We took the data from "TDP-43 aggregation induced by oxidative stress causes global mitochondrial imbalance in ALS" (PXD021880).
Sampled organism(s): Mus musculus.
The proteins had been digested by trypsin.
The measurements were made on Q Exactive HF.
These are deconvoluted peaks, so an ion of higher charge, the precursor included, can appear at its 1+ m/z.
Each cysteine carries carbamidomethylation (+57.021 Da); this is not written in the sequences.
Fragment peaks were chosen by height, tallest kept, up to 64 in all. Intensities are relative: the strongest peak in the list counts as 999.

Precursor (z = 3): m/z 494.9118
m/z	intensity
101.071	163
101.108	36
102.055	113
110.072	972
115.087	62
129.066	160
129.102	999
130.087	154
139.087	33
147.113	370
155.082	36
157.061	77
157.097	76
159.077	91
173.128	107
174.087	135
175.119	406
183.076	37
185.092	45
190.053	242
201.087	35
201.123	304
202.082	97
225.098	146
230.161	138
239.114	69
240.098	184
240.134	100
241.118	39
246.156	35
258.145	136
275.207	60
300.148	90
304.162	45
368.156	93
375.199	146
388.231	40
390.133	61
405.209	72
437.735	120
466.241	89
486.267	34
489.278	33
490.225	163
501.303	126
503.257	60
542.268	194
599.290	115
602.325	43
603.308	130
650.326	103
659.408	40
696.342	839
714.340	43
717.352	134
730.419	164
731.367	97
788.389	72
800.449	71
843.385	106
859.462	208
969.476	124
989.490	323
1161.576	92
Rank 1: PSHSGIAHPGHTER
How sure: 0.99
Mods: none
Error: +0.8 ppm
Explained intensity: 36%
Order not fixed by the main ion series: P1-S2, S4-A7
Assignments: 102.06 imm(E) | 110.07 imm(H) | 157.10 a2 | 175.12 y1 | 185.09 b2 | 240.13 int(SGI-H2O) | 258.15 int(SGI) | 300.15 y5++ | 304.16 y2 | 368.16 int(HTE) | 405.21 y3 | 542.27 y4 | 599.29 y5 | 650.33 b7 | 696.34 y6 | 1161.58 y11